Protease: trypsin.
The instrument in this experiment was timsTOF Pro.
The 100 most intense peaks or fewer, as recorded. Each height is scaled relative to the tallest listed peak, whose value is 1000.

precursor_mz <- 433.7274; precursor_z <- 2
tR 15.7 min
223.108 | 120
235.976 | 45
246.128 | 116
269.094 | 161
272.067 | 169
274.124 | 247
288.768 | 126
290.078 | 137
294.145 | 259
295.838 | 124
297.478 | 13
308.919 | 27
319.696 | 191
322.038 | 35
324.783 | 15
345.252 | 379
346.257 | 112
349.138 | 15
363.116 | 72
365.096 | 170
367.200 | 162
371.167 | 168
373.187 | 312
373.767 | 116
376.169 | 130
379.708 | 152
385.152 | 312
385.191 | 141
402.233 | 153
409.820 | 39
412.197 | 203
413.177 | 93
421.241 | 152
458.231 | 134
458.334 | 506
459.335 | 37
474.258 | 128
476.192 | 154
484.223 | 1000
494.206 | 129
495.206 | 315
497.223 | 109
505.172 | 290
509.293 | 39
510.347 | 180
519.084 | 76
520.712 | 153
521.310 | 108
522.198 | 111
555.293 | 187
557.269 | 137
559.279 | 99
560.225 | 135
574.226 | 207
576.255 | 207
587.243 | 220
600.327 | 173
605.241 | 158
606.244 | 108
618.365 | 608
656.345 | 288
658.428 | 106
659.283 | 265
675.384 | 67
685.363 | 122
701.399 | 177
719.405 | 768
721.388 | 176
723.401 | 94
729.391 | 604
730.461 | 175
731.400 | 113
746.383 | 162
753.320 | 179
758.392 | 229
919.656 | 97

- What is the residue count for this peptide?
  It contains 7 residues.

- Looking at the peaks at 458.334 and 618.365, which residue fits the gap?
  Subtraction gives 160.031, which matches the residue mass of cysteine (C) with carbamidomethylation (160.031).

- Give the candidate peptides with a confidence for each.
  M[Oxidation]TC[Carbamidomethyl]IVVK - very likely, 95%

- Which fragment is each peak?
  345.252 y(3); 346.257 y(3) iso1; 458.334 y(4); 459.335 y(4) iso1; 522.198 b(4); 618.365 y(5); 656.345 b(6)-CH4SO; 701.399 y(6)-H2O; 719.405 y(6)